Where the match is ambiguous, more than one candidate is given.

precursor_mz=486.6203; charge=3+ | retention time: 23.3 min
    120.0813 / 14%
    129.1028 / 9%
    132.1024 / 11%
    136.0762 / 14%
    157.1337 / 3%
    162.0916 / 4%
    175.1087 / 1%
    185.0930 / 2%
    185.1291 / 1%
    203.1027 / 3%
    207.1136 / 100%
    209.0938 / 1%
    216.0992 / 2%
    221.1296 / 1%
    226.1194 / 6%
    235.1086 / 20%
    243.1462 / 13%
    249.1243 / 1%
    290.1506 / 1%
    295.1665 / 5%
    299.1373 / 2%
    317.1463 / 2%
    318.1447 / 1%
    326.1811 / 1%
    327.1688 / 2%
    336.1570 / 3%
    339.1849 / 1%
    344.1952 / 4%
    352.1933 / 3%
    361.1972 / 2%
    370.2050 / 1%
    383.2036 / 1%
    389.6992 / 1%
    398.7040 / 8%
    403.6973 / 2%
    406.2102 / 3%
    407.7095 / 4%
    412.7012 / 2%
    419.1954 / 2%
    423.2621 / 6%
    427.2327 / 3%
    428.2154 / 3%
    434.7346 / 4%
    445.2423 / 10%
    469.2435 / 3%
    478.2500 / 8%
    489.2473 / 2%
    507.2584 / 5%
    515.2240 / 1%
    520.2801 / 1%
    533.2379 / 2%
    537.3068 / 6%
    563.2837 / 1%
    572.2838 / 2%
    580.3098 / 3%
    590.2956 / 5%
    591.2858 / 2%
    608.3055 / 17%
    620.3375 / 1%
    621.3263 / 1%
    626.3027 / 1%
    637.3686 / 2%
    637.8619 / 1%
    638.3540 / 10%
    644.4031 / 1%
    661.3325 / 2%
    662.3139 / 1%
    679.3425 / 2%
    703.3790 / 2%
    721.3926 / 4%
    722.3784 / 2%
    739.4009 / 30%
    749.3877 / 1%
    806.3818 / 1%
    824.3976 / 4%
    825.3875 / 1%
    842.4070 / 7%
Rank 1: ALAAEVMKPSTLVK, 60%
Neutral mass: 1456.839 Da
Peak assignments: y1-H2O 129.1028, a2 157.1337, b2 185.1291, b6-H2O 537.3068, y12++ 637.3686, y6 644.4031

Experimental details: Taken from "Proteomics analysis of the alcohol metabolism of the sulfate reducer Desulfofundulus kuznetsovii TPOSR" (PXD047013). The sample is from Desulfofundulus sp. TPOSR. Sample conditions: strain: TPOSR (DSM 110707); genome: GCF_011393055.1; material: cells; treatment: lactate (20 mM) as electron donor; time: mid-exponential phase. Protease for the digest: trypsin. The mass spectrometer used was Orbitrap Exploris 480, with HCD as the fragmentation method.